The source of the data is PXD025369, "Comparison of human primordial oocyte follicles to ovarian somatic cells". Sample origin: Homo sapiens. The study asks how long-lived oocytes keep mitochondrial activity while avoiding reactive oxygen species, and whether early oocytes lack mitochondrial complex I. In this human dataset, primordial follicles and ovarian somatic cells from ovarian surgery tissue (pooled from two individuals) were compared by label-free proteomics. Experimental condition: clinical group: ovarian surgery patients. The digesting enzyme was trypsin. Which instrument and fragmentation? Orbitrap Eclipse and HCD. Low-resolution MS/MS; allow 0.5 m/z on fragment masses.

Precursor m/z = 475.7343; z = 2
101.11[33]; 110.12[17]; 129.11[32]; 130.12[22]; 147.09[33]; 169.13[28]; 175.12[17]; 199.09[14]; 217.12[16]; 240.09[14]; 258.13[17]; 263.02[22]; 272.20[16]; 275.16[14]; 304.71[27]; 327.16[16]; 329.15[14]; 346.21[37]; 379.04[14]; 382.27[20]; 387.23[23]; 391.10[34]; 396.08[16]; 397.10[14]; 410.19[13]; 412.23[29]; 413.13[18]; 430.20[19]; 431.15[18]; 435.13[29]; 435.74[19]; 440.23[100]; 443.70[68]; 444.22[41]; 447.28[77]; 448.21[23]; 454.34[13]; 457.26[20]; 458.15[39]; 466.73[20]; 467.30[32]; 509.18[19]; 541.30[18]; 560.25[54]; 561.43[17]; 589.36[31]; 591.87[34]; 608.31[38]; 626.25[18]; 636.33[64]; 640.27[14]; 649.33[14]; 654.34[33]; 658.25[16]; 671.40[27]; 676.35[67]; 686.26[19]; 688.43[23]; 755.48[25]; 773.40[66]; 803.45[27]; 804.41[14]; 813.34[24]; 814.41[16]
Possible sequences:
1. M(+15.99)DQITAQK - confident
Chemical formula: C38H67N11O15S
Calculated monoisotopic mass: 949.4539 Da
Share of listed intensity explained: 32%
Bond coverage: 7 of 7
Protein: Synaptopodin-2 (SYNPO2, Q9UMS6)
Marked peaks: 447.28: y4 | 676.35: b6 | 560.25: y5 | 346.21: y3 | 391.10: b3 | 147.09: y1 | 129.11: y1-H2O | 803.45: y7 | 671.40: y6-NH3 | 688.43: y6 | 448.21: y4 13C | 263.02: b2 | 466.73: parent-H2O++ | 430.20: y4-NH3 | 561.43: y5 13C | 258.13: y2-NH3 | 658.25: b6-H2O | 275.16: y2 | 329.15: y3-NH3